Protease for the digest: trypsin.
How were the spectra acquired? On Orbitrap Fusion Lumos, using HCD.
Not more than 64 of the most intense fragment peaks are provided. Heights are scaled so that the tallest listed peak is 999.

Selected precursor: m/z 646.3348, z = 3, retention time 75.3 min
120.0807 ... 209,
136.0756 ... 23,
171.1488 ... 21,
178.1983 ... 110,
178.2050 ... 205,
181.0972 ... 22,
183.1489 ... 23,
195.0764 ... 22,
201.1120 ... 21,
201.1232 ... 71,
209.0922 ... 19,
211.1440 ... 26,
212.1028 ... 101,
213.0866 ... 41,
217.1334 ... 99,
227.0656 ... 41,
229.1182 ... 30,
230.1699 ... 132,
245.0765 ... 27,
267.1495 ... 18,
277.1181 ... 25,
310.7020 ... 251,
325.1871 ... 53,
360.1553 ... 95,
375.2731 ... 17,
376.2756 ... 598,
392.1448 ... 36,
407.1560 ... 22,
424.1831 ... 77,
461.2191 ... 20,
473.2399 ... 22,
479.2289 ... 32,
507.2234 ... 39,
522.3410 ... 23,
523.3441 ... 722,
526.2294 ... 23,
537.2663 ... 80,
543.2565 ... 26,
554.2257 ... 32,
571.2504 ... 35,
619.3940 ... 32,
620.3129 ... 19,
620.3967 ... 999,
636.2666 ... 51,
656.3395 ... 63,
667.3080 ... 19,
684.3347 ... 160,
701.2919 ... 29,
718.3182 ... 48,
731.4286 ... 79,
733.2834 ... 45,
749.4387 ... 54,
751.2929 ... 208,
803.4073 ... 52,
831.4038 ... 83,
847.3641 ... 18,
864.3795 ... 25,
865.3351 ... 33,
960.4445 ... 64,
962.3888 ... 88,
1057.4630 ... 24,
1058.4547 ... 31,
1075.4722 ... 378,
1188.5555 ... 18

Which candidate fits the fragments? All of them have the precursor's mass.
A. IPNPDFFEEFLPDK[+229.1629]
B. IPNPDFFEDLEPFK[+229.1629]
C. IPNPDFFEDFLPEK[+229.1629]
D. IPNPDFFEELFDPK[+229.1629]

B = IPNPDFFEDLEPFK[+229.1629].

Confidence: high, 99%
Assigned peaks: y3 = 620.3967, y2 = 523.3441, y1 = 376.2756, b9 = 1075.4722, y3++ = 310.7020, Imm-F = 120.0807, int. PDFFED = 751.2929, b6 = 684.3347, intact tag = 230.1699, int. PN = 212.1028, int. PDF = 360.1553, b7 = 831.4038, b5 = 537.2663, y4-H2O = 731.4286, int. FFE = 424.1831, int. DL-CO = 201.1232, b8 = 960.4445, a6 = 656.3395, y4 = 749.4387, b3 = 325.1871, a7 = 803.4073, int. PDFFE = 636.2666, int. PNPDFF = 718.3182, int. PD = 213.0866, int. ED-H2O = 227.0656, int. PDFF = 507.2234, int. FED = 392.1448, int. PNPDF = 571.2504, b9-NH3 = 1058.4547, int. DL = 229.1182, int. ED = 245.0765, b2 = 211.1440, int. FE = 277.1181, b9-H2O = 1057.4630, a2 = 183.1489, b6-NH3 = 667.3080, b10 = 1188.5555